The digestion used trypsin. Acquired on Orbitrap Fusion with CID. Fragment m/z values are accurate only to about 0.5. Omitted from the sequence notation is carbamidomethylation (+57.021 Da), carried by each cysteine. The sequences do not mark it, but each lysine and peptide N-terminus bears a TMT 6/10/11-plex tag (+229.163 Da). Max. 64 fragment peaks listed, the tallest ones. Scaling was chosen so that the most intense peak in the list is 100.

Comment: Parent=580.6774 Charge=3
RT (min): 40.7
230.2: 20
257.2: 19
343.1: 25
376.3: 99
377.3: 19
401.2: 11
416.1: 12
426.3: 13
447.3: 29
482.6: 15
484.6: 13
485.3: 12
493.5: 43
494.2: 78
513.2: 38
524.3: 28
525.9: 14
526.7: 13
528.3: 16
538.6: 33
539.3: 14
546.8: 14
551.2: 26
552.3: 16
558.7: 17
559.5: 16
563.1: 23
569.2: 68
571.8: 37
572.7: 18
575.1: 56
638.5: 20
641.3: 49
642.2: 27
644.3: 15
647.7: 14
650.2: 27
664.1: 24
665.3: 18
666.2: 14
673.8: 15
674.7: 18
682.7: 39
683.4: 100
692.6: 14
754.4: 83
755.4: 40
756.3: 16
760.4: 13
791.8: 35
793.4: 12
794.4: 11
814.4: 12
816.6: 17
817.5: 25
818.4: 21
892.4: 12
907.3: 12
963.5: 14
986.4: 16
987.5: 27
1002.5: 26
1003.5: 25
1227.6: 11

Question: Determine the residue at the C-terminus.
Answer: Lysine, symbol K.

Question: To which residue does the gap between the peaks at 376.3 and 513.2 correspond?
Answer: The two peaks differ by 136.9; this matches histidine (H), residue mass 137.1.

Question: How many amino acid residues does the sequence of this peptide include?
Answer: It has 11 residues.

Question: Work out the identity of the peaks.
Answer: 376.3 (y1 +K) | 513.2 (y2 +H) | 257.2 (y2++) | 644.3 (y3 +M) | 986.4 (y6 +PMN) | 494.2 (y6++) | 528.3 (b3 +QVA) | 641.3 (b4 +I) | 754.4 (b5 +L) | 426.3 (b6++ +P) | 1227.6 (b9 +MNM) | 682.7 (b10++ +H) | 377.3 (y1 M+1) | 642.2 (b4 M+1) | 755.4 (b5 M+1)

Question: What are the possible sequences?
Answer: QVAILPMNMHK, probability 99%